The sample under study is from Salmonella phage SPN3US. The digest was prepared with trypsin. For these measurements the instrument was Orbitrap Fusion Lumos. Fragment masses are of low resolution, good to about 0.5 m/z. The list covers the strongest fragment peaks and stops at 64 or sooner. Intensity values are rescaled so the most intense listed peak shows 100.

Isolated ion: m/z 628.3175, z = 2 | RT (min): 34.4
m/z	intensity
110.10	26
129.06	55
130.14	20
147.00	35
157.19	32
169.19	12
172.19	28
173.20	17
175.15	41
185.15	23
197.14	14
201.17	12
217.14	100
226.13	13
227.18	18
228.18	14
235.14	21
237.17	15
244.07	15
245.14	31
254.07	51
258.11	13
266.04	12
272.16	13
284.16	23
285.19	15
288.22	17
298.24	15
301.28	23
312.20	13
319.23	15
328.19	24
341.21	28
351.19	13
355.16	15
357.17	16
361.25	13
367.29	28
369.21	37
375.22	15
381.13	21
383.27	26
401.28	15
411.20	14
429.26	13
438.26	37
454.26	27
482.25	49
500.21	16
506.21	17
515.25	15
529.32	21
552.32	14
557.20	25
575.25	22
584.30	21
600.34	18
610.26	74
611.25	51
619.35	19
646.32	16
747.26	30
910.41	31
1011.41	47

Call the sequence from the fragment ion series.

The precursor, m/z 628.3175 with charge state 2+, has neutral mass 1254.620 Da.

y ladder from the C-terminus, baseline water + proton = 19.018:
y1 147.00: +127.98 = K/Q
y2 284.16: +137.16 = H
y3 381.13: +96.97 = P
y4 438.26: +57.13 = G
y5 575.25: +136.99 = H
y6 646.32: +71.07 = A
y7 747.26: +100.94 = T
y8 910.41: +163.15 = Y
y9 1011.41: +101.00 = T
From: last y ion; to: whole peptide (MH+); difference: 244.22 = a gap that fits D + E, or F + P, or L/I + M, or M(+15.99) + P (order open)

b series, N-terminal residue first, counted from a proton (1.007):
b2 245.14: +244.13 = a gap that fits D + E, or F + P, or L/I + M, or M(+15.99) + P (order open)
b? 610.26: +365.12 = a gap (residues unknown)

What the steps support is [244.13 Da]TYTAHGPH(K/Q); they leave the rest open.

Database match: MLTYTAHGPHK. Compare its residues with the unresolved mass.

244.13: ML, 244.125 by calculation
The peptide's calculated mass is 1254.618 Da.

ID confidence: 0.99
Ions assigned: 147.00 -> y1, 284.16 -> y2, 381.13 -> y3, 438.26 -> y4, 575.25 -> y5, 288.22 -> y5++, 646.32 -> y6, 747.26 -> y7, 910.41 -> y8, 1011.41 -> y9, 506.21 -> y9++, 245.14 -> b2, 610.26 -> b5, 129.06 -> y1-H2O, 266.04 -> y2-H2O, 227.18 -> b2-H2O, 328.19 -> b3-H2O, 217.14 -> a2, 619.35 -> prec-H2O++, 110.10 -> imm. H